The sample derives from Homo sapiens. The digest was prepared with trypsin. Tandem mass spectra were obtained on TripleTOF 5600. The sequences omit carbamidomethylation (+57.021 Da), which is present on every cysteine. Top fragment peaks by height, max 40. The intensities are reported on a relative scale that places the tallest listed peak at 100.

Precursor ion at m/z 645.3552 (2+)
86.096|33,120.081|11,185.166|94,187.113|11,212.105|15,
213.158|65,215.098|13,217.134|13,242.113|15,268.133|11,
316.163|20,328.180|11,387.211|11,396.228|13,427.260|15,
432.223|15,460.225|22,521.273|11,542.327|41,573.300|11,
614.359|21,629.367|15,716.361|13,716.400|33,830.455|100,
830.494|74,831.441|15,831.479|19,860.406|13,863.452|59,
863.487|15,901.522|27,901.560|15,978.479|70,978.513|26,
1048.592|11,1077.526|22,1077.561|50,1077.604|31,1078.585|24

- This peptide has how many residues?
  Peptide length = 12 residues.

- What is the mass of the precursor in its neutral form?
  Taking the proton mass 1.00728 off the m/z and then multiplying by 2 gives 1288.696 Da.

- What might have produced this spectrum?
  VIVDFSSPNIAK
Certainty: 99%

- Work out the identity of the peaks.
  L/I immonium 86.096 | F immonium 120.081 | a2 185.166 | PN internal 212.105 | b2 213.158 | b4 427.260 | y5 542.327 | y6 629.367 | y7 716.400 | y8 863.452 | y9 978.479 | y10 1077.561

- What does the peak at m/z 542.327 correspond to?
  The peak at m/z 542.327 is y5: the last 5 residues (PNIAK), charge 1+.

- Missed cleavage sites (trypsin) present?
  Zero missed sites.

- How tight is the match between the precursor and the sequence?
  Theoretical m/z = 645.3586, thus error = -5.3 ppm.